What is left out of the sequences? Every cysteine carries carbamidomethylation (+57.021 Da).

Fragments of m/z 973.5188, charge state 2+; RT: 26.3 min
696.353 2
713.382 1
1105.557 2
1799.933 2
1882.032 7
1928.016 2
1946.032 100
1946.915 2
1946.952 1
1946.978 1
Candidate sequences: {"GTVENLVKPENKEM(+15.99)LTK": "60%", "something else": "40%"}
Matched peaks: 696.353 [b7-NH3], 713.382 [b7], 1105.557 [y9], 1799.933 [b16], 1946.032 [precursor]

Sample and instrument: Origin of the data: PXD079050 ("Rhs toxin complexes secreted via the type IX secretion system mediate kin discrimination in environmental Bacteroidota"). Taxonomy: Chryseobacterium nematophagum. Recorded for this sample: material: culture supernatant (secreted proteins); time: overnight culture; extract: TCA precipitation. Enzymatic digestion was performed using trypsin. Instrument | timsTOF HT.